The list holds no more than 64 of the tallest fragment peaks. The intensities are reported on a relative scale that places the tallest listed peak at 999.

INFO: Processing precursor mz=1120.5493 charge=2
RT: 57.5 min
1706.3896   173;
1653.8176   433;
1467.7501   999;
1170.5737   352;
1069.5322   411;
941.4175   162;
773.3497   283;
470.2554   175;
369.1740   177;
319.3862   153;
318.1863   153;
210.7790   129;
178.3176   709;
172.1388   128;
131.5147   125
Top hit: APAEAFGEPTVTPAGNLADQGAR (tentative, 60%)
Observed mass: 2239.084 Da
Ion assignments:
| m/z | ion |
|---|---|
| 369.17 | b4 |
| 773.35 | b8 |
| 1069.53 | y11 |
| 1170.57 | y12 |
| 1467.75 | y15 |
| 1653.82 | y17 |

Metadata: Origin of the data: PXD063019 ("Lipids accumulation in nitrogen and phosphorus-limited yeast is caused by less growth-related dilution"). Species listed for the study: Yarrowia lipolytica and Rhodotorula toruloides. Conditions of this sample: strain: IFO0880; material: cells; method: label-free data-dependent acquisition, Orbitrap Fusion Lumos. The proteins were cleaved with trypsin. Fragmentation mode: HCD.